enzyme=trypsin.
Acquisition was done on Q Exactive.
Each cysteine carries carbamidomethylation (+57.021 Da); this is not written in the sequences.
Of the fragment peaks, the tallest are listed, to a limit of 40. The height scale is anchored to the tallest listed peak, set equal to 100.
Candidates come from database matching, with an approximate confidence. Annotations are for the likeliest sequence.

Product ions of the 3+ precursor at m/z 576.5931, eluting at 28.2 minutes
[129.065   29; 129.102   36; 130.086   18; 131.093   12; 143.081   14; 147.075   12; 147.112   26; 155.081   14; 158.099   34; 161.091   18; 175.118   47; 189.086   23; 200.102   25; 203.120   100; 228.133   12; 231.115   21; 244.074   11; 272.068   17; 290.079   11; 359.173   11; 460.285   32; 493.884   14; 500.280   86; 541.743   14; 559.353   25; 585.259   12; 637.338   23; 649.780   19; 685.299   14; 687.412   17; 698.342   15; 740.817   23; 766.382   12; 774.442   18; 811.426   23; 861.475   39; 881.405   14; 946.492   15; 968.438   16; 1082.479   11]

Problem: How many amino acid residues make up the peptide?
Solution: A total of 15 residues.

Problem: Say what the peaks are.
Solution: 175.118 y1 +R, 500.280 y4 +PLD, 637.338 y5 +H, 766.382 y6 +E, 881.405 y7 +D, 968.438 y8 +S, 1082.479 y9 +N, 541.743 y9 2+, 649.780 y11 2+ +SE, 685.299 y12 2+ +A, 231.115 b2 +MV, 359.173 b3 +Q, 740.817 y13-NH3 2+, 203.120 a2, 200.102 internal-QA, 228.133 internal-VQ

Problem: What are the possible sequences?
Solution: MVQASENSDEHPLDR, firm, 99%
Another precursor seems to contribute: ECSSQVTALR (2+), giving 290.079 b2, 460.285 y4, 559.353 y5, 687.412 y6, 774.442 y7, 861.475 y8